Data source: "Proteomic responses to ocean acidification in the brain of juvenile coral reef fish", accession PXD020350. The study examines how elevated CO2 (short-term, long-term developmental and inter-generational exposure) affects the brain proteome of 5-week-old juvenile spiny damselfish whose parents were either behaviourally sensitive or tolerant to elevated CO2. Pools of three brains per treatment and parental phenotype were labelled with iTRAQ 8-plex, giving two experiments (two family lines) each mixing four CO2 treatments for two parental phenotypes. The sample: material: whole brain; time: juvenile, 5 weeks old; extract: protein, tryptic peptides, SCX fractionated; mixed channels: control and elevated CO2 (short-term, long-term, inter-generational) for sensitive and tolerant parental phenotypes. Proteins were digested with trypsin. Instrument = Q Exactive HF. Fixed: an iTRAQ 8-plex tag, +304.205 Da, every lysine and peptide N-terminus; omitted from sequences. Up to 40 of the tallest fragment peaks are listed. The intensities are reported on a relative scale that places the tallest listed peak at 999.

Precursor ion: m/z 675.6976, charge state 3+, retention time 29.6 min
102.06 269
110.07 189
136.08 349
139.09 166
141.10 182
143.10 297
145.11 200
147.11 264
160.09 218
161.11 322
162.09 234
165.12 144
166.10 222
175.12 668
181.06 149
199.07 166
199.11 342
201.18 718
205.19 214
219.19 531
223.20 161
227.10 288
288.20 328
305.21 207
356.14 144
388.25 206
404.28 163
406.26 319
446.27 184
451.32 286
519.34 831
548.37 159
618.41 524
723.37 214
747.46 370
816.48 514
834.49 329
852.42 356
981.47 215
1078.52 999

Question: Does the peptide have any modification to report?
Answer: Negative.

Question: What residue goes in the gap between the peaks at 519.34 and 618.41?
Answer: The spacing comes out at 99.07. That corresponds to valine (V), residue mass 99.07.

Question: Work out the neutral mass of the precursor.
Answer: Taking the proton mass 1.00728 off the m/z and then multiplying by 3 gives 2024.071 Da.

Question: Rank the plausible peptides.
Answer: TLVESLPEENYASLR, 0.99

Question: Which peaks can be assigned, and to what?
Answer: imm(E) at 102.06, imm(Y) at 136.08, y1 at 175.12, internal-PE-CO at 199.11, internal-PE at 227.10, y2 at 288.20, internal-PEE at 356.14, b1 at 406.26, y4 at 446.27, b2 at 519.34, b3 at 618.41, y6 at 723.37, b4 at 747.46, b5-H2O at 816.48, b5 at 834.49, y7 at 852.42, y8 at 981.47, y9 at 1078.52

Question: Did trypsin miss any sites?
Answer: No missed sites.

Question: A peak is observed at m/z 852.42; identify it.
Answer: m/z 852.42 = y7; the last 7 residues (ENYASLR), charge 1+.